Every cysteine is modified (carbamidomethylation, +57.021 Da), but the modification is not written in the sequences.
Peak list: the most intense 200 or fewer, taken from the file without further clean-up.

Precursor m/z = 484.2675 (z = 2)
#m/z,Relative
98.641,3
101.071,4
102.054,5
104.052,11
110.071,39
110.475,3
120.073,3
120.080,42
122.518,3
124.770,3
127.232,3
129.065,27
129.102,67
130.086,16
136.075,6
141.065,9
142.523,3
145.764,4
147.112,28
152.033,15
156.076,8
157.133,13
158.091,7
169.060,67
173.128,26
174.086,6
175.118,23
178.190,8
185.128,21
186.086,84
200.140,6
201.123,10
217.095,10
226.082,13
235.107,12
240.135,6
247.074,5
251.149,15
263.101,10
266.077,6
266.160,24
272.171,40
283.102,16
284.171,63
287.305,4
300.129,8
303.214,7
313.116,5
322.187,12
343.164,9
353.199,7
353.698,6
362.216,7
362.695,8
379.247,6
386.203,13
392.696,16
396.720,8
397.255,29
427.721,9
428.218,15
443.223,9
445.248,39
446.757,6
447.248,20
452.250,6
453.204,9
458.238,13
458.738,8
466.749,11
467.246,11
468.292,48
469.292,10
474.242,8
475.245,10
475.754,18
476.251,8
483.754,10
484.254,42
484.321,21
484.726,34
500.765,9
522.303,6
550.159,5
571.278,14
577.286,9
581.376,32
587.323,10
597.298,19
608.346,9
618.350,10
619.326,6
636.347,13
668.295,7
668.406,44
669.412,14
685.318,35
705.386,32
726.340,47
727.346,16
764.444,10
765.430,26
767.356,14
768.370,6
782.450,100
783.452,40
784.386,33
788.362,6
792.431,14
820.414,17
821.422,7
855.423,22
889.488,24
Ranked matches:
  GQNSLALHK 99%
Elemental formula: C41H70N14O13
Calculated mass: 966.5247 Da
Error: -4.4 ppm
Explained intensity: 44%
Cleavages seen: 7 of 8
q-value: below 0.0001
Source protein: Ras-related protein Ral-A (RALA, P11233)
Residues: 8-16
Annotation: 101.071 is Imm-Q; 110.071 is Imm-H; 129.102 is y1-H2O; 130.086 is y1-NH3; 147.112 is y1; 158.091 is a2; 169.060 is b2-NH3; 186.086 is b2; 266.160 is y2-H2O; 283.102 is b3-NH3; 284.171 is y2; 300.129 is b3; 322.187 is int ALH; 379.247 is y3-H2O; 386.203 is int NSLA; 397.255 is y3; 443.223 is int QNSL; 446.757 is y8-H2O(2+); 447.248 is y8-NH3(2+); 468.292 is y4; 469.292 is y4 isotope; 475.754 is precursor-NH3(2+); 571.278 is b6; 581.376 is y5; 668.406 is y6; 669.412 is y6 isotope; 764.444 is y7-H2O; 765.430 is y7-NH3; 782.450 is y7; 783.452 is y7 isotope

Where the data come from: Organism: Homo sapiens. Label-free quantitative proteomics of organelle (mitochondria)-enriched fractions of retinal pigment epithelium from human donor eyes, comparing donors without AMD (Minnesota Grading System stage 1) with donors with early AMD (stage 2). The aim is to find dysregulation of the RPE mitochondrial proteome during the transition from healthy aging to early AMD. Sample conditions: material: retinal pigment epithelium, organelle-enriched fraction; clinical group: early AMD (Minnesota Grading System stage 2). The protease here was trypsin. Tandem mass spectra were obtained on Orbitrap Fusion Lumos.